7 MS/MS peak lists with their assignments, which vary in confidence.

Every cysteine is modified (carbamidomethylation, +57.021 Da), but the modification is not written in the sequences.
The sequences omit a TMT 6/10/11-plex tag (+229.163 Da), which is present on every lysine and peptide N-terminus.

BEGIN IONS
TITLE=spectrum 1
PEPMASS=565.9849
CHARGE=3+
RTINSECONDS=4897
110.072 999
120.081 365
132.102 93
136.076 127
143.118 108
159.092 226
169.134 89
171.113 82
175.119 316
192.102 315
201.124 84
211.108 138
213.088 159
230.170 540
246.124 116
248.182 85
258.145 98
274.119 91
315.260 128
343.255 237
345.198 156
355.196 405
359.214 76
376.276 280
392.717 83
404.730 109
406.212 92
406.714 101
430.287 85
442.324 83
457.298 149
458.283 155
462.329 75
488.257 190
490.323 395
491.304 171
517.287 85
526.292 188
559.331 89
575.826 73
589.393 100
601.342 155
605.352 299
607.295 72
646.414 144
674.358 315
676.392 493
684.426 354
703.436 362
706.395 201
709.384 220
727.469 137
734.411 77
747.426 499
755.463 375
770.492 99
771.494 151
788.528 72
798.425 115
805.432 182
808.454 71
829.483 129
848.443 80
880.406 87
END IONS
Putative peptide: DLFAALEGGTDK with an M+1 precursor - confident
Fragment annotation:
m/z 120.081: immonium F
m/z 230.170: intact tag
m/z 345.198: b1+
m/z 376.276: y1+
m/z 430.287: a2+
m/z 458.283: b2+
m/z 491.304: y2+
m/z 605.352: b3+
m/z 676.392: b4+
m/z 706.395: y5+
m/z 747.426: b5+

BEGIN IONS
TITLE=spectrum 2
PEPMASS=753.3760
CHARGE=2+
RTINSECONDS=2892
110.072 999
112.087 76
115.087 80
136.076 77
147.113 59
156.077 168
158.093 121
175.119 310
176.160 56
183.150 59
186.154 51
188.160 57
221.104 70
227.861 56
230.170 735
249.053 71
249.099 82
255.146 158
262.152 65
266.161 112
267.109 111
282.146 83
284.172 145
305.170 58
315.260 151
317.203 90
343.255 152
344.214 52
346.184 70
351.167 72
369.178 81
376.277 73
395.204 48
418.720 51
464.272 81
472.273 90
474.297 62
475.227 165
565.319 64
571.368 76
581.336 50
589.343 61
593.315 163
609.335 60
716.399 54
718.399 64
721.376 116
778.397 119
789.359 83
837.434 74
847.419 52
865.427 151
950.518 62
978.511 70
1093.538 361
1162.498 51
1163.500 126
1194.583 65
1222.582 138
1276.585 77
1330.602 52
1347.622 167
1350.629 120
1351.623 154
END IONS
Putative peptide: IMNQPTDENGR with an M+2 precursor - leaning
Fragment annotation:
m/z 112.087: immonium R-NH3
m/z 158.093: y1-NH3+
m/z 175.119: y1+
m/z 230.170: intact tag
m/z 315.260: a1+
m/z 343.255: b1+
m/z 346.184: y3+
m/z 474.297: b2+
m/z 475.227: y4+
m/z 716.399: b4+

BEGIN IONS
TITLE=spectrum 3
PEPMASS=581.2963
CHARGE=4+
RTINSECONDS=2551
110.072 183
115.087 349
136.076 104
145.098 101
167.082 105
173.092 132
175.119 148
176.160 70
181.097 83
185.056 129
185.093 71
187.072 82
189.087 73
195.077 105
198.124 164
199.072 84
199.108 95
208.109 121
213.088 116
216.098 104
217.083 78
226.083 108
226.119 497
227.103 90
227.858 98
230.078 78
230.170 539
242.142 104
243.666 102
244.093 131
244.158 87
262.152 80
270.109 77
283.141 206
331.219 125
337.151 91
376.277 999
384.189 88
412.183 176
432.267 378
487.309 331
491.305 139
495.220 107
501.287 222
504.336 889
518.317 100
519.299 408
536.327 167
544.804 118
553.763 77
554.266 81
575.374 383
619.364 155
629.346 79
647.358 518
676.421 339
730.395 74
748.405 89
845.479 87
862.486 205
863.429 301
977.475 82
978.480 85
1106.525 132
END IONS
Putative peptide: TTSQTDNEQPQGETAQK with an M+1 precursor - confident
Fragment annotation:
m/z 145.098: int(TA-CO)
m/z 173.092: int(TA)
m/z 187.072: int(GE)
m/z 189.087: int(TS)
m/z 198.124: int(QP-CO)
m/z 199.072: int(TD-H2O)
m/z 216.098: int(SQ)
m/z 217.083: int(TD)
m/z 226.083: int(NE-H2O)
m/z 226.119: int(QP)
m/z 230.078: int(DN)
m/z 230.170: intact tag
m/z 244.093: int(NE)
m/z 244.158: y2-NH3++
m/z 283.141: int(PQG)
m/z 331.219: b1+
m/z 376.277: y1+
m/z 412.183: int(PQGE)
m/z 432.267: b2+
m/z 487.309: y2-NH3+
m/z 491.305: a3+
m/z 501.287: b3-H2O+
m/z 504.336: y2+
m/z 519.299: b3+
m/z 575.374: y3+
m/z 619.364: a4+
m/z 629.346: b4-H2O+
m/z 647.358: b4+
m/z 676.421: y4+
m/z 730.395: b5-H2O+
m/z 748.405: b5+
m/z 862.486: y6+
m/z 863.429: b6+
m/z 977.475: b7+
m/z 978.480: b7+ iso1
m/z 1106.525: b8+

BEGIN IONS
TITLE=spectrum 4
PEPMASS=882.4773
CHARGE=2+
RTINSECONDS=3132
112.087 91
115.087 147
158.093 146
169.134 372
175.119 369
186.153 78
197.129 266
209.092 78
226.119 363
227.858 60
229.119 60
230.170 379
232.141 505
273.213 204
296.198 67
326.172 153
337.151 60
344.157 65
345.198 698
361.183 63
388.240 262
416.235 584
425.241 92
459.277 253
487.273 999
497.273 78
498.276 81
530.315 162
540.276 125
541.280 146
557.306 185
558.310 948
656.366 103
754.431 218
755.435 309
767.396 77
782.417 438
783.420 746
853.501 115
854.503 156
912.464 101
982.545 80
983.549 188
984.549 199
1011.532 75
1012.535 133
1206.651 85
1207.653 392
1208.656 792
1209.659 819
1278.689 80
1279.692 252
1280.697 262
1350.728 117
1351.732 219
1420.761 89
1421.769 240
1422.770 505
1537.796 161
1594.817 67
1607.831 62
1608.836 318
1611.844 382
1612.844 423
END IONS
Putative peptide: DAAAPVVEPQPVEGR - confident
Fragment annotation:
m/z 112.087: immonium R-NH3
m/z 158.093: y1-NH3+
m/z 175.119: y1+
m/z 230.170: intact tag
m/z 232.141: y2+
m/z 296.198: int(PVV)
m/z 326.172: int(VEP)
m/z 344.157: y3-NH3+
m/z 345.198: b1+
m/z 361.183: y3+
m/z 388.240: a2+
m/z 416.235: b2+
m/z 425.241: int(PVVE)
m/z 459.277: a3+
m/z 487.273: b3+
m/z 530.315: a4+
m/z 540.276: y5-NH3+
m/z 557.306: y5+
m/z 558.310: b4+
m/z 754.431: b6+
m/z 782.417: y7+
m/z 853.501: b7+
m/z 982.545: b8+
m/z 1206.651: y11+
m/z 1207.653: b10+

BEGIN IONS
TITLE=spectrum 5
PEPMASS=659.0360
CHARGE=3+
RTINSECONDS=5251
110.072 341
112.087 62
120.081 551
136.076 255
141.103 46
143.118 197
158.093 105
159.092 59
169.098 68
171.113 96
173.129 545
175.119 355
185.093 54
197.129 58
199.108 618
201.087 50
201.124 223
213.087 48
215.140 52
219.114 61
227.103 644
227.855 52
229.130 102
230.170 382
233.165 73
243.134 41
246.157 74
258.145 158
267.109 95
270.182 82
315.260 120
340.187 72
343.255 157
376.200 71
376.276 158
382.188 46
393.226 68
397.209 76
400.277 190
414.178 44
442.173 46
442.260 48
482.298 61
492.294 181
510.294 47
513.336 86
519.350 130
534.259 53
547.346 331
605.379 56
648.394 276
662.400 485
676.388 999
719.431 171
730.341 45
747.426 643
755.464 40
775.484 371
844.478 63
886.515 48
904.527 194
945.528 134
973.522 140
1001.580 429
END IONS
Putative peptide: LGFEAPEPELGIVFAR with an M+1 precursor - confident
Fragment annotation:
m/z 112.087: immonium R-NH3
m/z 120.081: immonium F
m/z 141.103: int(AP-CO)
m/z 143.118: int(LG-CO)
m/z 158.093: y1-NH3+
m/z 169.098: int(AP)
m/z 171.113: int(LG)
m/z 175.119: y1+
m/z 199.108: int(PE-CO)
m/z 201.087: int(EA)
m/z 215.140: int(EL-CO)
m/z 219.114: int(FA)
m/z 227.103: int(PE)
m/z 229.130: y2-NH3+
m/z 230.170: intact tag
m/z 243.134: int(EL)
m/z 246.157: y2+
m/z 270.182: int(GIV)
m/z 315.260: a1+
m/z 340.187: int(PEL)
m/z 343.255: b1+
m/z 376.200: y3-NH3+
m/z 393.226: y3+
m/z 397.209: int(PELG)
m/z 400.277: b2+
m/z 492.294: y4+
m/z 510.294: int(PELGI)
m/z 519.350: a3+
m/z 547.346: b3+
m/z 605.379: y5+
m/z 648.394: a4+
m/z 662.400: y6+
m/z 676.388: b4+
m/z 719.431: a5+
m/z 747.426: b5+
m/z 775.484: y7+
m/z 844.478: b6+
m/z 886.515: y8-H2O+
m/z 904.527: y8+
m/z 945.528: a7+
m/z 973.522: b7+
m/z 1001.580: y9+

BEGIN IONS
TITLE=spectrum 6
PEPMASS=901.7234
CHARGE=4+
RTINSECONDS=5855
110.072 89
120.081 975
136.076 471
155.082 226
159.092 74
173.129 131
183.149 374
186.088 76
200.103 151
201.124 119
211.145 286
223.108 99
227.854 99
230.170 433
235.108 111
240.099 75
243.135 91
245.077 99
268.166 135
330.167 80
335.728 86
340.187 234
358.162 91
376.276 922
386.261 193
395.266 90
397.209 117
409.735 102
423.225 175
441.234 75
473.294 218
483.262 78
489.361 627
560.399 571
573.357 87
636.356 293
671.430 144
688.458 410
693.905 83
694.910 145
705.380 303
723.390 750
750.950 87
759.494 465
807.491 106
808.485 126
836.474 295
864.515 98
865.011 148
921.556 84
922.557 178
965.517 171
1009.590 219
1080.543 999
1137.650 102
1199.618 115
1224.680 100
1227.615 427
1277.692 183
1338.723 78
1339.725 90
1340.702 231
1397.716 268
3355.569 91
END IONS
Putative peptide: GVSYSIEDFLGPLETVEQANSGASYAQALK with an M+1 precursor - fairly confident
Fragment annotation:
m/z 120.081: immonium F
m/z 136.076: immonium Y
m/z 155.082: int(GP)
m/z 173.129: int(SI-CO)
m/z 183.149: int(PL-CO)
m/z 186.088: int(AN)
m/z 200.103: int(QA)
m/z 201.124: int(SI)
m/z 211.145: int(PL)
m/z 230.170: intact tag
m/z 235.108: int(YA)
m/z 243.135: int(IE)
m/z 245.077: int(ED)
m/z 268.166: int(LGP)
m/z 330.167: int(SIE)
m/z 340.187: int(PLE)
m/z 358.162: int(IED)
m/z 376.276: y1+
m/z 386.261: b2+
m/z 397.209: int(GPLE)
m/z 441.234: int(PLET)
m/z 473.294: b3+
m/z 489.361: y2+
m/z 560.399: y3+
m/z 636.356: b4+
m/z 671.430: y4-NH3+
m/z 688.458: y4+
m/z 705.380: y12++
m/z 723.390: b5+
m/z 759.494: y5+
m/z 836.474: b6+
m/z 922.557: y6+
m/z 965.517: b7+
m/z 1009.590: y7+
m/z 1080.543: b8+
m/z 1137.650: y9+
m/z 1199.618: a9+
m/z 1224.680: y10+
m/z 1227.615: b9+
m/z 1338.723: y11+
m/z 1339.725: y11+ iso1
m/z 1340.702: b10+
m/z 1397.716: b11+

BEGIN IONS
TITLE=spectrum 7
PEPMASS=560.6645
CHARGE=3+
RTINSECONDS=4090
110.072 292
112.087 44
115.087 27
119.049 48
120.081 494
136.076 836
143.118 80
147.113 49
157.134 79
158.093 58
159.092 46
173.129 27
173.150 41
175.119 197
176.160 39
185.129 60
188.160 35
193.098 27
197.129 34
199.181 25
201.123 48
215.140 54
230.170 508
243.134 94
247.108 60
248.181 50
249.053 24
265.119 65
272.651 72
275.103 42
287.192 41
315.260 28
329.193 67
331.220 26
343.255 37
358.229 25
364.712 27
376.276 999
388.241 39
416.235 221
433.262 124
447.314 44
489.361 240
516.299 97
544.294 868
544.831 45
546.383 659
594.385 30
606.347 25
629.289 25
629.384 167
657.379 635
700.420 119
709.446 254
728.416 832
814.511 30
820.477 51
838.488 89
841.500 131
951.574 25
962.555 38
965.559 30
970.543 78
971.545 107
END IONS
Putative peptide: GEQLAIEYGIK with an M+1 precursor - confident
Fragment annotation:
m/z 136.076: immonium Y
m/z 157.134: int(LA-CO)
m/z 185.129: int(LA)
m/z 215.140: int(IE-CO)
m/z 230.170: intact tag
m/z 243.134: int(IE)
m/z 287.192: b1+
m/z 376.276: y1+
m/z 388.241: a2+
m/z 416.235: b2+
m/z 489.361: y2+
m/z 516.299: a3+
m/z 544.294: b3+
m/z 546.383: y3+
m/z 629.384: a4+
m/z 657.379: b4+
m/z 700.420: a5+
m/z 709.446: y4+
m/z 728.416: b5+
m/z 820.477: y5-H2O+
m/z 838.488: y5+
m/z 841.500: b6+
m/z 951.574: y6+
m/z 970.543: b7+
m/z 971.545: b7+ iso1

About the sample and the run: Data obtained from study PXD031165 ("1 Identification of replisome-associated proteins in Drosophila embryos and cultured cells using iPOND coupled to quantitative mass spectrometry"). The material is from Drosophila melanogaster. iPOND (isolation of proteins on nascent DNA) coupled to TMT quantitative proteomics was used to identify replication fork-associated proteins in post-MZT Drosophila embryos and cultured S2 cells. EdU pulse-labelled samples were compared with thymidine chase controls across biological replicates multiplexed in one TMT experiment per system. Recorded for this sample: extract: iPOND streptavidin pull-down of EdU-labelled nascent chromatin; multiplexed conditions: EdU pulse and thymidine chase replicates. Enzymatic digestion was performed using trypsin. Fragmentation type: HCD.